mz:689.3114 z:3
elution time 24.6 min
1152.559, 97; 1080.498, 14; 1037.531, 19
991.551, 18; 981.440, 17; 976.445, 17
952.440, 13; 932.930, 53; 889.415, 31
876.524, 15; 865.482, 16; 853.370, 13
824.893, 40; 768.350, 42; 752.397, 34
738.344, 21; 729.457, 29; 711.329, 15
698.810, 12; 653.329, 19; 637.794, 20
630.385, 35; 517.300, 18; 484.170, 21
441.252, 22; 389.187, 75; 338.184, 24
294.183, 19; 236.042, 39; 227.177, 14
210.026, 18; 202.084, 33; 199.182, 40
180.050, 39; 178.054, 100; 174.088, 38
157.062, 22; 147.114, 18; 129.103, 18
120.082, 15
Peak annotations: 147.114 -> y1 +K; 294.183 -> y2 +F; 441.252 -> y3 +F; 738.344 -> y5 +C(+57.02)H; 853.370 -> y6 +D; 952.440 -> y7 +V; 1080.498 -> y8 +Q; 637.794 -> y9^2 +H(+57.02); 711.329 -> y10^2 +F; 768.350 -> y11^2 +N; 824.893 -> y12^2 +I; 889.415 -> y13^2 +E; 932.930 -> y14^2 +S; 976.445 -> y15^2 +S; 202.084 -> b2 +NS; 129.103 -> y1-H2O; 174.088 -> a2; 120.082 -> imm. F
Leading candidate: NSSEINFH(+57.02)QVDC(+57.02)HFFK
Chance of being right: 90%
Elemental formula: C91H128N26O28S
Calculated monoisotopic mass: 2064.9112 Da
Precursor mass error: +0.6 ppm
Intensity explained: 38%
Cleavages seen: 14 of 15
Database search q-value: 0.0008
Precursor neutral mass: 2064.912 Da

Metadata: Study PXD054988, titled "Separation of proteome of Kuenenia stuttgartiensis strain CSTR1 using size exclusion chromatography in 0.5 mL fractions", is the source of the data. The material is from Candidatus Kuenenia stuttgartensis. Experimental condition: run type: fraction series; strain: CSTR1; material: cell extract; extract: size exclusion fraction F18 (0.5 mL); fraction: F18. Protease: trypsin. Measured on Orbitrap Fusion (HCD).